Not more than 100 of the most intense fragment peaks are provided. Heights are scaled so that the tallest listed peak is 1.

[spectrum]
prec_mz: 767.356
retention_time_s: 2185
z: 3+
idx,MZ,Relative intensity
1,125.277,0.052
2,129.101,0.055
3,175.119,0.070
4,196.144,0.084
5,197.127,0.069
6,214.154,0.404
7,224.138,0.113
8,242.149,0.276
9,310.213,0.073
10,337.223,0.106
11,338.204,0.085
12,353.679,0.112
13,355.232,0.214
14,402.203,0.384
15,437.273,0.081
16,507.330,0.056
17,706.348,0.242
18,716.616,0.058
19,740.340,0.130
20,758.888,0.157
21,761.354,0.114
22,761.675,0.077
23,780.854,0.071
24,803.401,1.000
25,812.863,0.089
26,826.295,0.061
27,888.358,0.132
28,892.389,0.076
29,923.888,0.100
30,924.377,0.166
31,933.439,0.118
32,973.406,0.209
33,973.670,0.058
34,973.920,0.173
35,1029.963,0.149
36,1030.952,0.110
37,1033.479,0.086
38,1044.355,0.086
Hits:
- QLIVAC[Trioxidation]NKM[Oxidation]DSTEPPFSEAR [40%]
- anything else [60%]
Neutral mass: 2299.046 Da
Annotation: 175.119: y1, 214.154: a2, 224.138: b2-H2O, 242.149: b2, 337.223: b3-H2O, 338.204: b3-NH3, 353.679: y6^2+, 355.232: b3, 402.203: y7^2+, 437.273: b4-NH3, 507.330: b5-H2O, 706.348: y6, 761.354: precursor-H2O^3+, 761.675: precursor-NH3^3+, 803.401: y7, 812.863: y14^2+, 888.358: y15^2+, 923.888: y16^2+, 973.406: y17^2+, 1029.963: y18^2+, 1033.479: y9

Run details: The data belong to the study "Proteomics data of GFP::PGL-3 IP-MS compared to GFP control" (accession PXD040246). Derived from Caenorhabditis elegans. Conditions of this sample: material: embryos; treatment: heat stress (26 °C); extract: GFP-Trap immunoprecipitation. The protease here was trypsin. Precursors were fragmented using HCD; instrument: Orbitrap Exploris 480.